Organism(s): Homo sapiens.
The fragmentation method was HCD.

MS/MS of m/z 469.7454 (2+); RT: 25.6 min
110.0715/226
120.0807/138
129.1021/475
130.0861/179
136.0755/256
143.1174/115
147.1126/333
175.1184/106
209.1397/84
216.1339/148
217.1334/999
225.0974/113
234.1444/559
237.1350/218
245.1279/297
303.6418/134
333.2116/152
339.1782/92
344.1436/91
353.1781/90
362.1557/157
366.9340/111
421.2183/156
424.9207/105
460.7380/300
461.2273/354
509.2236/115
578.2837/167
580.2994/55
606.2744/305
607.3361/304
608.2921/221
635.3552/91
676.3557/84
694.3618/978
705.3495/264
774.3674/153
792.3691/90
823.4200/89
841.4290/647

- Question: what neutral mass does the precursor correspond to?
  A neutral mass of 937.476 Da follows from (m/z − 1.00728) × 2.

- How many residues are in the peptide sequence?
  Residues: 8.

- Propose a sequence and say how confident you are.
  {"PFSHHVSK": "99%"}

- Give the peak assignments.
  147.1126: y1; 234.1444: y2; 333.2116: y3; 607.3361: y5; 694.3618: y6; 841.4290: y7; 421.2183: y7++; 245.1279: b2; 606.2744: b5; 303.6418: b5++; 705.3495: b6; 353.1781: b6++; 129.1021: y1-H2O; 130.0861: y1-NH3; 216.1339: y2-H2O; 676.3557: y6-H2O; 823.4200: y7-H2O; 774.3674: b7-H2O; 217.1334: a2; 578.2837: a5; 460.7380: p-H2O++; 461.2273: p-NH3++; 209.1397: int(HV-CO); 225.0974: int(SH); 237.1350: int(HV); 344.1436: int(SHH-H2O); 362.1557: int(SHH); 509.2236: int(FSHH); 110.0715: immonium H; 120.0807: immonium F

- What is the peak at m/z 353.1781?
  The annotation at m/z 353.1781 is b6++, which stands for the first 6 residues (PFSHHV), charge 2+.